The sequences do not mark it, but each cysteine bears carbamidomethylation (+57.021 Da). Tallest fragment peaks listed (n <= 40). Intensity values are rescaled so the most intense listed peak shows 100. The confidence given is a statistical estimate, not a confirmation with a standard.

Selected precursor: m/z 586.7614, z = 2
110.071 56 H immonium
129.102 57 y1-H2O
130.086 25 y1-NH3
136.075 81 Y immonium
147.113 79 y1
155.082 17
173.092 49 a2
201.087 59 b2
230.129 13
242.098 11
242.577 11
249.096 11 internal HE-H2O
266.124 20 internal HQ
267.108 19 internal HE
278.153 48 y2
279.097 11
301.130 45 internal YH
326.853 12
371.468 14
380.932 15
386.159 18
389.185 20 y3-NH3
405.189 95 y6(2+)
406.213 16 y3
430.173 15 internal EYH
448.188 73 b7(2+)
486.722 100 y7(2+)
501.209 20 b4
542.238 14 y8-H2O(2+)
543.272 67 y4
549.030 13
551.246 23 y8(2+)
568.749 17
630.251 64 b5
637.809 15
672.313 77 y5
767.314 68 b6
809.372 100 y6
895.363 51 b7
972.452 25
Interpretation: AEYHEHQMK
Posterior probability: 0.99
Alternative assignments: none
Calculated monoisotopic mass: 1171.5080 Da; Mass error: +0.2 ppm; Intensity explained: 88%; Protein: Serine protease HTRA4 (HTRA4, P83105); Location: 363-371; Species: Homo sapiens; Order not fixed by the main ion series: none

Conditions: The sample material stems from Homo sapiens. These are HCD spectra.